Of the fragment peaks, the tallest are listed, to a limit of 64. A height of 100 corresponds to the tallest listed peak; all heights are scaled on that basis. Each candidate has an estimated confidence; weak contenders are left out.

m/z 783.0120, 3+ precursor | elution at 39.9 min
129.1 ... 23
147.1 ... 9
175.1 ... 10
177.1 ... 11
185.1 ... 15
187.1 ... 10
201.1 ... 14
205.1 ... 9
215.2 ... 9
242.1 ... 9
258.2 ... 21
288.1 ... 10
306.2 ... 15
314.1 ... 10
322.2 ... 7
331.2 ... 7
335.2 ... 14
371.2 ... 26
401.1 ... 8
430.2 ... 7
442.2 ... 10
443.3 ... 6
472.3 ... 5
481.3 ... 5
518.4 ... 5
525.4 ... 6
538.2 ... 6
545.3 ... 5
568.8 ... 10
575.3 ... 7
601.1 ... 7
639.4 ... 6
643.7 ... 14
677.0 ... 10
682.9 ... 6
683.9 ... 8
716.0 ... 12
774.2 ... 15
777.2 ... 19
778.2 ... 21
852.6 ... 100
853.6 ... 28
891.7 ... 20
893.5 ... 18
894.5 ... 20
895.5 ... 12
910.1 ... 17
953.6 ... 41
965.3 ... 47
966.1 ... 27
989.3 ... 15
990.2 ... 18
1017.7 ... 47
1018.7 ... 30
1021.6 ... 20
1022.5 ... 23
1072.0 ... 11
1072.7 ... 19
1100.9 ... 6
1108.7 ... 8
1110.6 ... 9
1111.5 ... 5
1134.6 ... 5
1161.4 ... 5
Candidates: {"(ac)-AAEGASDPAGLSEGSGRDGAVDGCR": 0.99}
Molecular formula: C91H147N31O40S | Calculated monoisotopic mass: 2346.0142 Da | Matched intensity: 39% | Bonds covered: 10 of 24 | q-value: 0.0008 | Source protein: Structural maintenance of chromosomes flexible hinge domain-containing protein 1 (Smchd1, Q6P5D8) | Neutral mass: 2346.014 Da
Matched peaks: 175.1: y1, 185.1: b2, 314.1: b3, 335.2: y3, 371.2: b4, 442.2: b5, 568.8: y18³⁺, 575.3: y12²⁺, 774.2: y8-H2O, 777.2: parent-H2O³⁺, 778.2: b17²⁺, 852.6: y18²⁺, 910.1: y19²⁺, 953.6: y20²⁺, 989.3: y21²⁺, 1017.7: y22²⁺, 1108.7: y24-H2O²⁺

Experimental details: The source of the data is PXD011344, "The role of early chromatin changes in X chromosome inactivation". Species of origin: Mus musculus. Sample conditions: strain: TX1072 female embryonic stem cell line or derived clone; material: embryonic stem cell nuclear extract; extract: anti-FLAG immunoprecipitation, on-bead digest. Proteins were digested with trypsin. The fragmentation method was HCD, and the measurements were made on Orbitrap Fusion. Fragments were measured at unit resolution, so match them within 0.5 m/z.